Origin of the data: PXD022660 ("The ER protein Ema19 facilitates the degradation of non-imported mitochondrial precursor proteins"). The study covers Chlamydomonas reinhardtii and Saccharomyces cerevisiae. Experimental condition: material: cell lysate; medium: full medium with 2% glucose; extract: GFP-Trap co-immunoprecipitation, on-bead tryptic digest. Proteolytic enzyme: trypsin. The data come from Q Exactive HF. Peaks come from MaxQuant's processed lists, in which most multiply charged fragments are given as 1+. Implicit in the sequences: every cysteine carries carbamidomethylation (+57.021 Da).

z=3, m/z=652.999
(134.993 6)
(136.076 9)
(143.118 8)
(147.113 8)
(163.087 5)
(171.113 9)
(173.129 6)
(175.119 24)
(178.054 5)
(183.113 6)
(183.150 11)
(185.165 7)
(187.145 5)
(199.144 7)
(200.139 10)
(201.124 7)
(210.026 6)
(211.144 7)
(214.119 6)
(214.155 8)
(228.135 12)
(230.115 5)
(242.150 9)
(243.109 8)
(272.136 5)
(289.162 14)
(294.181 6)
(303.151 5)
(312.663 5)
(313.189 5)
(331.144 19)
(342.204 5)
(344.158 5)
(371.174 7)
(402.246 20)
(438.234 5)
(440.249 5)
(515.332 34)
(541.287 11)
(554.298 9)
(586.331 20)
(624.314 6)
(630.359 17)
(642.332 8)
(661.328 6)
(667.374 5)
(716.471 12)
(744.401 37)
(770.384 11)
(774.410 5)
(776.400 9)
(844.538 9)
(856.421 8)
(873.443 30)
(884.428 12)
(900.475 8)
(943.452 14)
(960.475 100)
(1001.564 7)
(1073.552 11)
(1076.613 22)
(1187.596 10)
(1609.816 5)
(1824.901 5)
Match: VACPLTQNLSENDLINR
Certainty: 0.99
Lower-ranked matches: none
PTMs: only the fixed ones
Molecular formula: C81H137N25O29S
Bond coverage: 14 of 16
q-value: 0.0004
Source protein: Phospholipid-transporting ATPase NEO1 (NEO1, P40527)
Protein positions: 317-333
Protein's organism: Saccharomyces cerevisiae
Order taken from the database: V1-A2, P4-L5
Interpreted peaks: 175.12: y1, 289.16: y2, 402.25: y3, 515.33: y4, 630.36: y5, 744.40: y6, 873.44: y7, 960.48: y8, 1073.55: y9, 1187.60: y10, 171.11: b2, 331.14: b3, 541.29: b5, 642.33: b6, 770.38: b7, 884.43: b8, 272.14: y2-NH3, 856.42: y7-NH3, 943.45: y8-NH3, 1609.82: y14-NH3, 624.31: b6-H2O, 143.12: a2, 303.15: a3, 173.13: internal-LS-CO, 183.11: internal-LS-H2O, 183.15: internal-PL-CO, 200.14: internal-NL-CO, 201.12: internal-LS, 211.14: internal-PL, 228.14: internal-NL, 230.12: internal-TQ, 243.11: internal-QN, 342.20: internal-DLI, 344.16: internal-TQN, 371.17: internal-CPL, 440.25: internal-PLTQ, 554.30: internal-PLTQN, 667.37: internal-PLTQNL